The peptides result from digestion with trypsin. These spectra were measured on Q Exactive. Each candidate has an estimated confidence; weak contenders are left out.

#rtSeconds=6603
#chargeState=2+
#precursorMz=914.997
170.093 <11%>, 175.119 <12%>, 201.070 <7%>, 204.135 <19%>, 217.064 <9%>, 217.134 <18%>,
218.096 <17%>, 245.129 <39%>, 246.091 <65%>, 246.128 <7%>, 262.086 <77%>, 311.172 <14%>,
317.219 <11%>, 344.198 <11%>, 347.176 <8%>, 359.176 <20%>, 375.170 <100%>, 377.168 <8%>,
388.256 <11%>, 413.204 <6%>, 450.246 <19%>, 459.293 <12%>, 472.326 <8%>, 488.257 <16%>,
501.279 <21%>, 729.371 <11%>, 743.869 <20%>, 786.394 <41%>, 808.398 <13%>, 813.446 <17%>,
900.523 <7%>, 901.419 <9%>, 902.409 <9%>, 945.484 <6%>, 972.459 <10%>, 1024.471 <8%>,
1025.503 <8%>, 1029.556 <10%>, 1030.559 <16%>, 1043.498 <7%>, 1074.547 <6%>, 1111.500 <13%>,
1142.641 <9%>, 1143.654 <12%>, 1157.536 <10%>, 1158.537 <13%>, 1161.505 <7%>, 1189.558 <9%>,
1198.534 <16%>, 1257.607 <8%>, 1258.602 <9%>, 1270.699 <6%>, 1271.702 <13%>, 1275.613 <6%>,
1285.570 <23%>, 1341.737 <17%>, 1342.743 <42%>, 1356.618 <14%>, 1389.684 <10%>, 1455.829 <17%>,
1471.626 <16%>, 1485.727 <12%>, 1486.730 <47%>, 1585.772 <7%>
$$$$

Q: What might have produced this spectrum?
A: M[+15.9949]NLIAQLEAEQIAALGK
Conf.: confident

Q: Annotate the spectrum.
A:
* 204.135 = y2
* 262.086 = b2
* 311.172 = b3-CH4SO
* 317.219 = y3
* 347.176 = a3
* 375.170 = b3
* 388.256 = y4
* 459.293 = y5
* 488.257 = b4
* 900.523 = y9
* 1029.556 = y10
* 1142.641 = y11
* 1143.654 = y11 isotope
* 1257.607 = b11
* 1258.602 = b11 isotope
* 1270.699 = y12
* 1341.737 = y13
Probable second peptide in the scan: NMITGAAQMDGAILVVNAADGPMPQTR, charge 3, m/z 914.78; its peaks: y1 175.119, b2 246.091, b3 359.176, y4 501.279, y6 729.371, y7 786.394, y8 901.419, y9 972.459, y10 1043.498, y11 1157.536, b12 1161.505